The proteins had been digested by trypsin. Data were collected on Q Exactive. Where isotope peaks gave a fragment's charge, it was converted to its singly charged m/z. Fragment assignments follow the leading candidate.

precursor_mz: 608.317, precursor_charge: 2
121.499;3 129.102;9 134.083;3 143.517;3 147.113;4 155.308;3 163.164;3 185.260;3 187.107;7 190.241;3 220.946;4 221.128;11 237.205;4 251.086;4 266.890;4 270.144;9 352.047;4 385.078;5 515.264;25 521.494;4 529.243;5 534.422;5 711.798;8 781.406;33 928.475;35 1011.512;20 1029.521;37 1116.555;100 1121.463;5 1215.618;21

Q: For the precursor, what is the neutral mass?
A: Mass (neutral) 1214.619 Da, computed as (m/z − 1.00728) × 2.

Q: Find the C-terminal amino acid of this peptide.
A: Lysine (K).

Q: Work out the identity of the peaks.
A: 129.10: y1-H2O, 147.11: y1, 187.11: b2, 270.14: b3-H2O, 515.26: y8++, 781.41: y6, 928.48: y7, 1011.51: y8-H2O, 1029.52: y8, 1116.56: y9, 1215.62: p

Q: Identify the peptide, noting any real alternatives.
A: VSTFEEFTKK
How sure: 99%
Other contenders: nothing close

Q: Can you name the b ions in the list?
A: b2.

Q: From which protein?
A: 1,4-alpha-glucan-branching enzyme 3, chloroplastic/amyloplastic (SBE3, D2WL32), residues 414 to 423; it is shared, with other genes numbering 3.

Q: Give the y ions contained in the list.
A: y1, y6, y7, y8 and y9.

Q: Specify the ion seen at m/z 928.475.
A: Identity of m/z 928.475: y7 - the last 7 residues (FEEFTKK), charge 1+.